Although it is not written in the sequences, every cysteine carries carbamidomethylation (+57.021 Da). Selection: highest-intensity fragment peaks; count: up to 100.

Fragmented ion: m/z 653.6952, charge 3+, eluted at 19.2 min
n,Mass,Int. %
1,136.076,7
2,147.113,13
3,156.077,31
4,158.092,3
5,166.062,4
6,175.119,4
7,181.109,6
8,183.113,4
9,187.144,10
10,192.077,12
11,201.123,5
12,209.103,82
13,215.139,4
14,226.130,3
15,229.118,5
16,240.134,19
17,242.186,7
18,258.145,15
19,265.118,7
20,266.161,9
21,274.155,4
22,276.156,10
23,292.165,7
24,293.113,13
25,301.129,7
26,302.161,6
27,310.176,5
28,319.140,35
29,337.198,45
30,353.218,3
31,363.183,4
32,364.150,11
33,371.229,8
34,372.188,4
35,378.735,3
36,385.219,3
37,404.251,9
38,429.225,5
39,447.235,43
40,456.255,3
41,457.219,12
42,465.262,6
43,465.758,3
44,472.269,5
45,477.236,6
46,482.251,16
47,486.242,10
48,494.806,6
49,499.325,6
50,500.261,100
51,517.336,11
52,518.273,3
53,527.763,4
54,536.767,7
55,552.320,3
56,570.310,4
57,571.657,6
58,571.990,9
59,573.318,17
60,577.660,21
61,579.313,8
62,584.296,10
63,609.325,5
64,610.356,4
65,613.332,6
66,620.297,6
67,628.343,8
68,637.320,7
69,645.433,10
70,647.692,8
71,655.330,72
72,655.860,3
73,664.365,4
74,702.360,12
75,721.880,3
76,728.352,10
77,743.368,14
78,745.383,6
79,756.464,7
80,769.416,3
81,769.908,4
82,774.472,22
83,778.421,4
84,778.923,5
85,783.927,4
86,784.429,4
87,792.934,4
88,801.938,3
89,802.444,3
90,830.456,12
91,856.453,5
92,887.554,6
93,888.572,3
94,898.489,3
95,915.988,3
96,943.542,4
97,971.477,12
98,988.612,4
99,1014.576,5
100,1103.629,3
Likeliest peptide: LDLRDDKDTIEKLKEK
Confidence: 99%
Elemental formula: C84H147N23O30
Explained intensity: 25%
Matched peaks: 774.472 y6 | 577.660 y14(3+) | 258.145 y2-H2O | 147.113 y1 | 971.477 b8 | 517.336 y4 | 728.352 b6 | 486.242 b8(2+) | 276.156 y2 | 645.433 y5 | 404.251 y3 | 647.692 prec-H2O(3+) | 371.229 int. IEK | 536.767 b9(2+) | 756.464 y6-H2O | 477.236 b8-H2O(2+) | 613.332 b5 | 499.325 y4-H2O | 887.554 y7 | 494.806 y8(2+) | 856.453 b7 | 201.123 a2 | 778.923 b13(2+) 13C | 229.118 b2 | 778.421 b13(2+) | 988.612 y8 | 527.763 b9-H2O(2+) | 769.908 b13-NH3(2+) | 353.218 int. IEK-H2O | 721.880 b12(2+) | 1103.629 y9 | 769.416 b13-H2O(2+) | 385.219 int. DLR | 378.735 y6-H2O(2+) | 552.320 y9(2+)

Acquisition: organism=Homo sapiens. The sample: material: lung tissue; clinical group: lung squamous cell carcinoma tumor; method: label-free LC-MS/MS, Q Exactive, basic reversed-phase fractionation; fraction: bRPLC fraction 09. Digestion: trypsin. Fragmentation = HCD.